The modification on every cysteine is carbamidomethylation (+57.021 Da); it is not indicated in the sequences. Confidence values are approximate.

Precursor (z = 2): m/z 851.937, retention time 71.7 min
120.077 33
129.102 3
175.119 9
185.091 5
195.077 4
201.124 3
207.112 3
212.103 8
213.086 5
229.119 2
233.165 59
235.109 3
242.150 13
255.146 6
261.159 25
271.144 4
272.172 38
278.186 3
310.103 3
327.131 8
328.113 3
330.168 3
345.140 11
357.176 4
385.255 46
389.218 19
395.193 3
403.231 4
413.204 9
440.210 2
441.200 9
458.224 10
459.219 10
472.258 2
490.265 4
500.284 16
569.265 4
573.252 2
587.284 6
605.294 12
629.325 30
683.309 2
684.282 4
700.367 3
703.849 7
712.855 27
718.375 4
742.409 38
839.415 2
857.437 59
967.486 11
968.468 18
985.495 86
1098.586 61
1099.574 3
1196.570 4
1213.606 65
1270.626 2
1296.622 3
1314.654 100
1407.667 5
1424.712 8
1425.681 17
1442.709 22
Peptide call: FLQTDIQDIEDLPR [near certain, 99%]
Modified residues: none; Elemental formula: C75H119N19O26; Backbone bonds with an ion: 12 of 13; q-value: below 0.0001; Protein: Rieske domain-containing protein (SMACR_07575, A0A8S8ZZE5); Taxon: Sordaria macrospora; Precursor neutral mass: 1701.859 Da; Residues the ladder does not order: F1-L2
Identified fragments: 175.119 [y1], 272.172 [y2], 385.255 [y3], 500.284 [y4], 629.325 [y5], 742.409 [y6], 857.437 [y7], 985.495 [y8], 1098.586 [y9], 1213.606 [y10], 1314.654 [y11], 1442.709 [y12], 261.159 [b2], 389.218 [b3], 490.265 [b4], 605.294 [b5], 718.375 [b6], 255.146 [y2-NH3], 967.486 [y8-H2O], 968.468 [y8-NH3], 1196.570 [y10-NH3], 1424.712 [y12-H2O], 1425.681 [y12-NH3], 712.855 [y12-H2O^2], 472.258 [b4-H2O], 587.284 [b5-H2O], 700.367 [b6-H2O], 233.165 [a2], 201.124 [int(DI-CO)], 229.119 [int(DI)], 242.150 [int(LQ)], 327.131 [int(QTD-H2O)], 330.168 [int(TDI)], 345.140 [int(QTD)], 357.176 [int(DIQ)], 458.224 [int(LQTD)]

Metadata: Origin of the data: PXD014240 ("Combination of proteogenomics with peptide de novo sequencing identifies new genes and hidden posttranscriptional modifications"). Sample origin: Sordaria macrospora. Enzyme: trypsin.